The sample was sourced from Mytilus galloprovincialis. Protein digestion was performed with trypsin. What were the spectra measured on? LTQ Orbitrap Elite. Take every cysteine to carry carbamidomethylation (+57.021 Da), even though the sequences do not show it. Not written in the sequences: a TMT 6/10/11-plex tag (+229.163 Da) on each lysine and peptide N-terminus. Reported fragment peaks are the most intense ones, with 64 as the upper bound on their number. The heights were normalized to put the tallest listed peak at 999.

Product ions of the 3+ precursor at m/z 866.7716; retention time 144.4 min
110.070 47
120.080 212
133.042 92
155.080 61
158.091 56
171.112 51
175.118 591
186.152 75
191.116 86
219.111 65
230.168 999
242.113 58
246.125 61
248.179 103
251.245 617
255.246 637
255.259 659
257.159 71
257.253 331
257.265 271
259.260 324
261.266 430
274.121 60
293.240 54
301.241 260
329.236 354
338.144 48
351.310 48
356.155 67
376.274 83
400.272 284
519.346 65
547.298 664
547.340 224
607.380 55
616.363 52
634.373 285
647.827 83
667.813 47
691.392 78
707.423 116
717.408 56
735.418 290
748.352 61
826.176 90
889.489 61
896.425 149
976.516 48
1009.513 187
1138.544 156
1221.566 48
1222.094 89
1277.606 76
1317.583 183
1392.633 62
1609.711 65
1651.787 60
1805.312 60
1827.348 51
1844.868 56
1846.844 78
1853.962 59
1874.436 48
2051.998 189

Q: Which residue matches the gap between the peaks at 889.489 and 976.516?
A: Difference 87.027, in line with serine (S) (residue mass 87.032).

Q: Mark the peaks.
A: 230.17 -> intact tag | 547.30 -> y4 | 175.12 -> y1 | 329.24 -> b1 | 735.42 -> b5 | 634.37 -> b4 | 400.27 -> b2 | 301.24 -> a1 | 547.34 -> b3 | 120.08 -> imm F | 2052.00 -> b17 | 1009.51 -> y8 | 1138.54 -> y9 | 896.43 -> y7 | 707.42 -> a5 | 133.04 -> imm C(cam) | 191.12 -> internal AF-CO | 647.83 -> y10++ | 1846.84 -> y16-NH3 | 1277.61 -> y10-NH3 | 257.16 -> y2-NH3 | 356.16 -> internal PGSN | 519.35 -> a3 | 219.11 -> internal AF | 1392.63 -> y11-NH3 | 246.13 -> internal CL-CO | 889.49 -> b7 | 155.08 -> internal PG | 274.12 -> internal CL | 242.11 -> internal PGS | 717.41 -> b5-H2O | 158.09 -> y1-NH3 | 616.36 -> b4-H2O | 976.52 -> b8

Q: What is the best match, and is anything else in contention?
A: VAFSTPGSNVDRELSFDCLVR, 0.99

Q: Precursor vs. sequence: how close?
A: The m/z calculates to 866.7776, so the error is -7.0 ppm.

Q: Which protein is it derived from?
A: Vitellogenin domain-containing protein (MGAL_10B034052, A0A8B6EE10), residues 612 to 632.

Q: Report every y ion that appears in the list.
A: y1, y4, y7, y8, y9 and y10.